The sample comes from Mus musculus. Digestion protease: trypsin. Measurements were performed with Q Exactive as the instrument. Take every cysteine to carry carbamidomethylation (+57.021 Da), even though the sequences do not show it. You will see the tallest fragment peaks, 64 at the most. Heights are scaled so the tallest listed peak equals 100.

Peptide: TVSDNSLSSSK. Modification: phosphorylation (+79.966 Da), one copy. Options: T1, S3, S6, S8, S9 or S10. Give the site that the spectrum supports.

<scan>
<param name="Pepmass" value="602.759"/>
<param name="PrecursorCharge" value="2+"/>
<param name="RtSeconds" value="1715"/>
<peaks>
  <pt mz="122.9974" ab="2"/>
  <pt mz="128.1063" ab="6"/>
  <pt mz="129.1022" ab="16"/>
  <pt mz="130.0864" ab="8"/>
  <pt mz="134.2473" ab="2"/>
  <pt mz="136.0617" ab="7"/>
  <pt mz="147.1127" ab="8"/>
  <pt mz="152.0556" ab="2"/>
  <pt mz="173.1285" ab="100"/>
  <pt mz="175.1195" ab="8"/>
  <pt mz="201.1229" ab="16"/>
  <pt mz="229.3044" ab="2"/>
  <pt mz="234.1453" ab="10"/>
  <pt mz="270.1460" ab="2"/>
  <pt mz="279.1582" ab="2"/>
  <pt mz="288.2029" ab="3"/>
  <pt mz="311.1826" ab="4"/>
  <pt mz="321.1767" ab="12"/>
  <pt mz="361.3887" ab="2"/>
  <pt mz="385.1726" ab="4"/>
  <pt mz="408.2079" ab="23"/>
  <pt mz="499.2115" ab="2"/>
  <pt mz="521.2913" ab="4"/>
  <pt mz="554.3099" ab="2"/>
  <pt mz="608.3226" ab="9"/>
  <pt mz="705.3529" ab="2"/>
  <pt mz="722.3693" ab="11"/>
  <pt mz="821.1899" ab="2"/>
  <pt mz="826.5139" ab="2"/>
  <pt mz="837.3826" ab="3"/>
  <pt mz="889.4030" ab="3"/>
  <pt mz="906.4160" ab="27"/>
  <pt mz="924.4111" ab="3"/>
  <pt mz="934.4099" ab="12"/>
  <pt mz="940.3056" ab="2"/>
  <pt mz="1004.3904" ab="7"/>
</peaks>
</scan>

Evidence: b2 at 201.1229 and y9 at 1004.3904. Fits S3. Does not fit T1. Checked against y6 at 608.3226 and y7 at 722.3693: S3 fits, no fit for S6. Modification at S3 explains y4 at 408.2079, y6 at 608.3226 and y7 at 722.3693; modification at S8 does not. The modification is on S3: TVS(+79.97)DNSLSSSK.

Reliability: almost certain
Peak labels: y1 (147.1127), y2 (234.1453), y3 (321.1767), y4 (408.2079), y5 (521.2913), y6 (608.3226), y7 (722.3693), y9 (1004.3904), b2 (201.1229), y1-18 (129.1022), y1-17 (130.0864), y9-98 (906.4160), b3-98 (270.1460), b4-98 (385.1726), b5-98 (499.2115), a2 (173.1285)